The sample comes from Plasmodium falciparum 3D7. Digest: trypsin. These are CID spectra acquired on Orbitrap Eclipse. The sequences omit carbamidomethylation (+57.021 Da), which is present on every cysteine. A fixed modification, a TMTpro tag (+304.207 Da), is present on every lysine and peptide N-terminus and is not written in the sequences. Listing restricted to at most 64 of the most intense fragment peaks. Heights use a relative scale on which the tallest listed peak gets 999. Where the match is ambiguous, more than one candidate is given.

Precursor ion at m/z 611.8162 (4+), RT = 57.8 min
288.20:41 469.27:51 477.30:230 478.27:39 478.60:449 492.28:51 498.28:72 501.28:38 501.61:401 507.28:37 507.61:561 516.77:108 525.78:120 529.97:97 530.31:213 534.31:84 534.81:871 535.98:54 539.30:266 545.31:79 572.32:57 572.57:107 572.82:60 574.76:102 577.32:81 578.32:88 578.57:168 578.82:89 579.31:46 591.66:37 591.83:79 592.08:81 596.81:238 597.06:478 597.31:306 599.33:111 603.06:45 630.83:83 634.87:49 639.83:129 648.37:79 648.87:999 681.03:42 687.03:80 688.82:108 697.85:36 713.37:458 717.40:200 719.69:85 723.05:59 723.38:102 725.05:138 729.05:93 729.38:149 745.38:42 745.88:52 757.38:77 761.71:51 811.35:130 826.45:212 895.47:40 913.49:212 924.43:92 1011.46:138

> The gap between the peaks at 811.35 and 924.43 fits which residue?
The gap equals 113.08 and corresponds to leucine or isoleucine (L/I), which has a residue mass of 113.08.

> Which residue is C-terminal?
It is arginine (R).

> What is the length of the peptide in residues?
15 amino acid residues.

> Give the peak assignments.
- y2, 288.20
- b3^2, 477.30
- b7^3, 478.60
- b8^3, 507.61
- y9-H3PO4^2, 525.78
- y4, 530.31
- b4^2, 534.81
- b9^3, 545.31
- y9^2, 574.76
- y5-H3PO4, 599.33
- y11-H3PO4^2, 639.83
- b6^2, 648.87
- y11^2, 688.82
- y6-H3PO4, 713.37
- b7^2, 717.40
- b13^3, 719.69
- b14^3, 757.38
- y6, 811.35
- y7-H3PO4, 826.45
- y8-H3PO4, 913.49
- y7, 924.43
- y8, 1011.46

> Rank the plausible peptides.
1. TKDDVEHSINS[Phospho]NQIR: very high

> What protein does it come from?
Chorein N-terminal domain-containing protein (PF3D7_0522400, C0H4F8), residues 2826 to 2840.